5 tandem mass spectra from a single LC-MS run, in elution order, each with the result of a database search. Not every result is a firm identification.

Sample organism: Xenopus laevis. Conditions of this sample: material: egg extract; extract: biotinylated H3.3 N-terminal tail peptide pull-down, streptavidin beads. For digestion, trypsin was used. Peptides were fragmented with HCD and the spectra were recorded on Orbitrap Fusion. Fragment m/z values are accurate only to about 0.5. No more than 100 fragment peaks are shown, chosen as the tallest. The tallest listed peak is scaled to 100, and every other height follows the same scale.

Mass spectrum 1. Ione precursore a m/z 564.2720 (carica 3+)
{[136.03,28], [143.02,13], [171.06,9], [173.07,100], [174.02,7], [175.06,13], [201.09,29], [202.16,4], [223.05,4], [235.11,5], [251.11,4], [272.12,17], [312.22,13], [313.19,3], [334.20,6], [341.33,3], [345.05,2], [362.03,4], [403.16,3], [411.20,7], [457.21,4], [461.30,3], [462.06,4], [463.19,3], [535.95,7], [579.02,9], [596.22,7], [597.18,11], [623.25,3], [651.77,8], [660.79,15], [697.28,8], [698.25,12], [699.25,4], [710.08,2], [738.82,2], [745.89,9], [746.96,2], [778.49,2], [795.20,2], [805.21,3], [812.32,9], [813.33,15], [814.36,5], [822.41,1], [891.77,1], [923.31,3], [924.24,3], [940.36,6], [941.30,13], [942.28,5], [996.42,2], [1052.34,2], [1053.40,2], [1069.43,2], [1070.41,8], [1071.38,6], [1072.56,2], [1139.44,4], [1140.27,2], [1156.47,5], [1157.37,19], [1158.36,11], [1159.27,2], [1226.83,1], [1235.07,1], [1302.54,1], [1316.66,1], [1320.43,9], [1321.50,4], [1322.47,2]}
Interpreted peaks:
y1 +R 175.06
y2 +H 312.22
y3 +V 411.20
y5 +GQ[+0.9840] 597.18
y6 +T 698.25
y7 +D 813.33
y8 +Q 941.30
y9 +E 1070.41
y9^2+ 535.95
y10 +S 1157.37
y10^2+ 579.02
y11 +Y 1320.43
y11^2+ 660.79
y13^2+ +AV 745.89
b2 +TV 201.09
b3 +A 272.12
y10-18 1139.44
y11-18^2+ 651.77
a2 173.07
imm Y 136.03
y6 13C 699.25
y7 13C 814.36
y8 13C 942.28
y9 13C 1071.38
y10-18 13C 1140.27
y10 13C 1158.36
y11 13C 1321.50
Matches:
#1 TVAVYSEQDTGQ[+0.9840]VHR (50%)
#2 TVAVYSEQ[+0.9840]DTGQVHR (45%)
Taxon: Xenopus laevis
Precursor neutral mass: 1689.794 Da

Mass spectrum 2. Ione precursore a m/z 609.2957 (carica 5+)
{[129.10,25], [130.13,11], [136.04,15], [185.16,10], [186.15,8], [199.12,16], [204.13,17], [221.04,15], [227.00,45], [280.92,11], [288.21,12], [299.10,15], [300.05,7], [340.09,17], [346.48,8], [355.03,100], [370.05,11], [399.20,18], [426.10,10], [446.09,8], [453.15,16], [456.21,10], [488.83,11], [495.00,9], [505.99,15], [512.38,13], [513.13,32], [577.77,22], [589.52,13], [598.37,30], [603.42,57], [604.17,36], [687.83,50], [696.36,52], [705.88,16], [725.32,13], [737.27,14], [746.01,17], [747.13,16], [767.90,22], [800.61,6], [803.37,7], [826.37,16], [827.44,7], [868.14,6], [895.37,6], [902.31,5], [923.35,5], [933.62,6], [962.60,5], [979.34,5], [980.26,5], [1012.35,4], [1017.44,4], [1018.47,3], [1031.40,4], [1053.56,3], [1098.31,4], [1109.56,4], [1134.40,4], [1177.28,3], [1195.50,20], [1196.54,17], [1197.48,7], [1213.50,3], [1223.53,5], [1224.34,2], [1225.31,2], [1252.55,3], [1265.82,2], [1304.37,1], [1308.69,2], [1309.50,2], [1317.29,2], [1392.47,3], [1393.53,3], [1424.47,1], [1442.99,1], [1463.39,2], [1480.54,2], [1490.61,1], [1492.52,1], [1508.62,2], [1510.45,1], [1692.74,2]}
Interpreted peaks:
y2 +GK 204.13
y4 +HD 456.21
y5 +G 513.13
y7 +VI 725.32
y8 +T 826.37
y11 +SGQ 1098.31
y12 +P 1195.50
y12^2+ 598.37
y13 +L 1308.69
y15^2+ +PE 767.90
y15^3+ 512.38
y26^2+ 1393.53
b5^2+ 340.09
b7 +EN[+0.9840] 923.35
b8 +G 980.26
b10 +QD 1223.53
b13 +VSV 1508.62
b14^2+ +P 803.37
b15^2+ +E 868.14
y1-18 129.10
b10-18^2+ 603.42
b12-17 1392.47
a7 895.37
a13 1480.54
b4-17 or y10^2+ 505.99
y22^3+ or b13-18^2+ 746.01
y8 13C 827.44
y12 13C 1196.54
b10 13C 1224.34
Matches:
#1 QEHQREN[+0.9840]GQDVSVPELPSGQTVIGHDGK (75%)
#2 Q[+0.9840]EHQRENGQDVSVPELPSGQTVIGHDGK (5%)
Precursor neutral mass: 3041.442 Da

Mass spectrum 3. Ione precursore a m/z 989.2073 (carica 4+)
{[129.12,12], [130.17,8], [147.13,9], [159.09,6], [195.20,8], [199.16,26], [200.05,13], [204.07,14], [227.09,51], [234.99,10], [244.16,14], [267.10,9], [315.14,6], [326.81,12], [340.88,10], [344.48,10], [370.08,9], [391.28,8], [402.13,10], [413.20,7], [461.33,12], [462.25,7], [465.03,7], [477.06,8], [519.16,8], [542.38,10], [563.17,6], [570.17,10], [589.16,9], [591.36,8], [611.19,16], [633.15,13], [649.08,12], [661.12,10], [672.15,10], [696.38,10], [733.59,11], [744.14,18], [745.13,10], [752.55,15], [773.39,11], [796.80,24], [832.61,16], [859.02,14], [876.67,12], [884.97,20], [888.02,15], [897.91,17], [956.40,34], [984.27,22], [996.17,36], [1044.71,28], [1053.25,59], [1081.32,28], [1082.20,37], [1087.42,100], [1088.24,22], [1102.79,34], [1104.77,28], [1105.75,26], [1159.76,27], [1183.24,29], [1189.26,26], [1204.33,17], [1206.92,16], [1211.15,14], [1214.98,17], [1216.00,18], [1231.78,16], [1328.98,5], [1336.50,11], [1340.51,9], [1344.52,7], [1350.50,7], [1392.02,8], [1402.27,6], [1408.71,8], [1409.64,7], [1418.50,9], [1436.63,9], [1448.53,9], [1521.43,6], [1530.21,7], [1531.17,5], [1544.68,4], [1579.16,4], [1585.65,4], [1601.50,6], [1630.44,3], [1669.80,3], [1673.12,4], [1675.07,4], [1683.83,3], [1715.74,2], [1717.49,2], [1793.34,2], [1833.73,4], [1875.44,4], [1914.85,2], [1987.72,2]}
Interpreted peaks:
y1 +K 147.13
y2 +G 204.07
y5 +AGE 461.33
y6 +Q 589.16
y7 +Y 752.55
y14^2+ 796.80
y15^2+ +A 832.61
y18^2+ +AQQ 996.17
y19^2+ +N 1053.25
y20^2+ +V 1102.79
y21^2+ +N 1159.76
y21^3+ 773.39
y29^2+ 1630.44
y29^3+ 1087.42
b2 +LL 227.09
b4 +VS 413.20
b11^2+ 633.15
b19^2+ 1082.20
b31^3+ 1189.26
y1-18 129.12
y3-18 315.14
a2 199.16
y28^3+ or y19-17^2+ 1044.71
Matches:
#1 LLVSMC[+47.9847]QGNRDENQNVNAQQAEQDAQRLYQAGEGK (85%)
Molecular formula: C158H257N53O62S2
Error: -0.7 ppm
Bond coverage: 17 of 34
Taxon: Xenopus laevis
Precursor neutral mass: 3952.800 Da

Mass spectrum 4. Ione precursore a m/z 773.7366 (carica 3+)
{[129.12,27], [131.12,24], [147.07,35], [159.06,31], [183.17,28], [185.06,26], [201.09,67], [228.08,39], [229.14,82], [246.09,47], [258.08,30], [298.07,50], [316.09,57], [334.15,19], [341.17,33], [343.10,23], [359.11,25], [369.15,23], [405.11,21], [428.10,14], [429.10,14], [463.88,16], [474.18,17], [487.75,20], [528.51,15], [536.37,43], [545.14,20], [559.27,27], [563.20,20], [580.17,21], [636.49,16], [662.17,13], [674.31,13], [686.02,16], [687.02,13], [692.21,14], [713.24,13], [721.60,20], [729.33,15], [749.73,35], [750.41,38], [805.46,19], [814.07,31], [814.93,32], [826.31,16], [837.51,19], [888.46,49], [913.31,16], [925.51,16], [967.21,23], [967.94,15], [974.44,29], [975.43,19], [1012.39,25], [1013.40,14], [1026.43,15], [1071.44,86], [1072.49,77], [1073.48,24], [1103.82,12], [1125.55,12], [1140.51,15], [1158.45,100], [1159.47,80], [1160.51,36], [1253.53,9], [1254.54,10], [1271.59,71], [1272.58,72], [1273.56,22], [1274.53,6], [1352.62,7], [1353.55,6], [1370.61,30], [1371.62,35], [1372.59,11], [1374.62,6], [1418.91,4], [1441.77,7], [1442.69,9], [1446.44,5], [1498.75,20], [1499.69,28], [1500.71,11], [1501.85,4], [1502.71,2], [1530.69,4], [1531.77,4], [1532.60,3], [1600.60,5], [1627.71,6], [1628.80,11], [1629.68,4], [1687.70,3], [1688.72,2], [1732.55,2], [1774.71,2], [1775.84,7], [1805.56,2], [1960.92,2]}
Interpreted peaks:
y1 +K 147.07
y2 +V 246.09
y5 +SLL 559.27
y6 +D 674.31
y7 +Y 837.51
y8 +H 974.44
y8^2+ 487.75
y9 +P 1071.44
y9^2+ 536.37
y10 +S 1158.45
y10^2+ 580.17
y11 +I 1271.59
y11^2+ 636.49
y12 +V 1370.61
y12^2+ 686.02
y13 +A 1441.77
y13^2+ 721.60
y14 +G 1498.75
y14^2+ 750.41
y16 +FQ[+0.9840] 1774.71
y16^2+ 888.46
y18^2+ +SA 967.21
y21^2+ +DSA 1103.82
b2 +LD 229.14
b3 +S 316.09
b5 +AS 474.18
b6 +A 545.14
b7 +F 692.21
b19 1960.92
y2-18 228.08
y3-18 341.17
y10-18 1140.51
y11-17 1254.54
y12-18 1352.62
y15-18^2+ 805.46
b3-18 298.07
b4-18 369.15
a2 201.09
y3 or a4 359.11
y8 13C 975.43
y10 13C 1159.47
y12-18 13C 1353.55
Matches:
#1 LDSASAFQ[+0.9840]GAVISPHYDSLLVK (85%)
#2 LDSASAFQGAVISPHYDSLLVK via the M+1 peak (10%)
Molecular formula: C105H163N25O34
Error: +3.7 ppm
Bond coverage: 20 of 21
Precursor neutral mass: 2318.188 Da

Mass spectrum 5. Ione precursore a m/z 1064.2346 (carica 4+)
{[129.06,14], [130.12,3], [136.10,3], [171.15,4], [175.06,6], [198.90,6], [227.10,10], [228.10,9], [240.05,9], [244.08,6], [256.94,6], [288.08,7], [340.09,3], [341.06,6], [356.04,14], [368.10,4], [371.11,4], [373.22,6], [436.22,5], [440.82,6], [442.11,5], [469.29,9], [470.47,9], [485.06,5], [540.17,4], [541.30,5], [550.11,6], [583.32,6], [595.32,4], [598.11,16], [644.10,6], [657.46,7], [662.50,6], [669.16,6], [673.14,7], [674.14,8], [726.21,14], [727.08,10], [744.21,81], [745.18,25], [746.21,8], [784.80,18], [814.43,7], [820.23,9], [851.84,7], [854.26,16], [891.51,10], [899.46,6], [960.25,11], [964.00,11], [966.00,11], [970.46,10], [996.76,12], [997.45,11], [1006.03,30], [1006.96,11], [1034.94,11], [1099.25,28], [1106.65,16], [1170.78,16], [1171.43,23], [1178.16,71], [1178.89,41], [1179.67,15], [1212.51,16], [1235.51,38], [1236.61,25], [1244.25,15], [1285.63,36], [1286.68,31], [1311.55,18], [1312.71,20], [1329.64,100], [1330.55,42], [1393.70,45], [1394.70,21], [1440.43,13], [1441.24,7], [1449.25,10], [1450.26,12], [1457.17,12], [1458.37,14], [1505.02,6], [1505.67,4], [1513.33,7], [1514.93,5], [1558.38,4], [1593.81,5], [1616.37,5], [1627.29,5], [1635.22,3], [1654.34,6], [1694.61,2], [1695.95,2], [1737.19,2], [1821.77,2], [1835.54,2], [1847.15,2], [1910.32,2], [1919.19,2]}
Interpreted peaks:
y1 +R 175.06
y2 +L 288.08
y16^2+ 1006.03
y20^2+ 1178.16
y21^2+ +N 1235.51
y22^2+ +T 1285.63
y25^2+ +QQS 1457.17
b2 +KD 244.08
b6 673.14
b7 +A 744.21
b10 +PEE 1099.25
b10^2+ 550.11
b11 +L 1212.51
b34^2+ 1919.19
y13-17 1694.61
b2-17 227.10
b3-18 340.09
b3-17 341.06
b7-18 726.21
b34-18^2+ 1910.32
b7 13C 745.18
Matches:
#1 KDNEDAAPEELEQQSTNGSSLAEVD[+14.0157]EVTRQM[+15.9949]EEFELR (20%)
#2 KDNEDAAPEELEQQSTNGSSLAEVDE[+14.0157]VTRQM[+15.9949]EEFELR (15%)
#3 KDNEDAAPEELEQQSTNGSSLAEVDEVTR[+14.0157]QM[+15.9949]EEFELR (10%)
#4 KDNEDAAPEELEQQSTNGSSLAEVDEVTRQM[+15.9949]EE[+14.0157]FELR (10%)
Precursor neutral mass: 4252.909 Da